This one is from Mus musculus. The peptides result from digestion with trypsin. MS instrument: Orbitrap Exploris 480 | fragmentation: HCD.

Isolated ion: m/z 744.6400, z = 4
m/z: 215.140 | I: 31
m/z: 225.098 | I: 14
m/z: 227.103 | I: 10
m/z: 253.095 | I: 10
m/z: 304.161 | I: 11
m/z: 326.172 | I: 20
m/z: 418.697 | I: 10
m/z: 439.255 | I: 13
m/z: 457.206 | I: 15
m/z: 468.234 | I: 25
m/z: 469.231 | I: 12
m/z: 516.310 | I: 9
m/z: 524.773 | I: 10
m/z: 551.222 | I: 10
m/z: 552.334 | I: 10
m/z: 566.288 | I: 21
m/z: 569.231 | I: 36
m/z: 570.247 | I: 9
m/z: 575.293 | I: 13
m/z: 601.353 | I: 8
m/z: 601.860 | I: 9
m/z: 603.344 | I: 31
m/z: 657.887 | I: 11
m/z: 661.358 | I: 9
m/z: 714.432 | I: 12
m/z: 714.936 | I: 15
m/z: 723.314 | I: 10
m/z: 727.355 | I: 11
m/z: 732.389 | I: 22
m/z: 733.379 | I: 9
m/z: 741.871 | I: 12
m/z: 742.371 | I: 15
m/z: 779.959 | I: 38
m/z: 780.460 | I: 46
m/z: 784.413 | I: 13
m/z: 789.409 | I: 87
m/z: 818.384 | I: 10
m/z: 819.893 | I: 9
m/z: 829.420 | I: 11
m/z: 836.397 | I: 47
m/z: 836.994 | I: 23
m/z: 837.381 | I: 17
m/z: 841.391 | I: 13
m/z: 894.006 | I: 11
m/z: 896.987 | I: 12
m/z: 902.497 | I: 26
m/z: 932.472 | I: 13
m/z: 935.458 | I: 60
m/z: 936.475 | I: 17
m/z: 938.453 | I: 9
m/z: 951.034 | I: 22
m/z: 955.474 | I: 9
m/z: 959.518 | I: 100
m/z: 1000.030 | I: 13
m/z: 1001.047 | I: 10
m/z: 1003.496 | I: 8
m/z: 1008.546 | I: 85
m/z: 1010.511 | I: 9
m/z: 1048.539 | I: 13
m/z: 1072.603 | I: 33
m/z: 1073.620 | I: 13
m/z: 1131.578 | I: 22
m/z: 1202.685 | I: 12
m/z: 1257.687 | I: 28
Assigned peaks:
304.161: y2 +ER
516.310: y4 +VL
603.344: y5 +S
732.389: y6 +E
789.409: y7 +G
902.497: y8 +L
959.518: y9 +G
1072.603: y10 +L
1257.687: y12 +GQ
225.098: b2 +SH
569.231: b5 +NTE
723.314: b7 +PG
836.397: b8 +L
418.697: b8^2
935.458: b9 +V
468.234: b9^2
1048.539: b10 +L
524.773: b10^2
575.293: b11^2 +T
551.222: b5-H2O
818.384: b8-H2O
1131.578: b11-H2O
566.288: b11-H2O^2
1000.030: b20-H2O^2
215.140: internal LT
227.103: internal EP
Leading candidate: SHNTEPGLVLTLGQGDVGQLGLGESVLER
Match probability: 0.99
Theoretical neutral mass: 2974.5360 Da | Mass error: -1.7 ppm | Intensity explained: 54% | Cleavages seen: 16 of 28 | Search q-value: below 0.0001 | From protein: Regulator of chromosome condensation (Rcc1, Q8VE37) | Position in protein: 29-57 | Order not shown by the fragments: S1-H2, N3-E5, P6-G7, L12-V17, G18-Q19, V26-L27, E28-R29